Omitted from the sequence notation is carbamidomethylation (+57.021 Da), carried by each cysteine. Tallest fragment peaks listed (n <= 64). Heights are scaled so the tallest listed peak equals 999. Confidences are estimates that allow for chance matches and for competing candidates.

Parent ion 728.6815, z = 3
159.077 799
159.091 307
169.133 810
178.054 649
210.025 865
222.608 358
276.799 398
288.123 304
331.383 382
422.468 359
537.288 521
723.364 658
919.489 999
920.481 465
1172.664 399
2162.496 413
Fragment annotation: {"537.288": "y5", "723.364": "y6", "919.489": "y8", "159.077": "b2", "288.123": "b3", "159.091": "immonium W"}
Likeliest peptide: TGEPVQQYSQM(ox)PVWAGPHR, probability 0.90
Chemical formula: C96H142N28O29S
Precursor mass error: +0.4 ppm
Protein: Chromosome passenger complex (CPC) protein INCENP N terminal (LtaPh_3539500, A0A640KUY9)
Protein positions: 416-434
Measured neutral mass: 2183.023 Da

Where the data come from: Organisms in this study: Leishmania tarentolae and Trypanosoma cruzi cruzi. The protease here was trypsin. Instrument of acquisition: Q Exactive.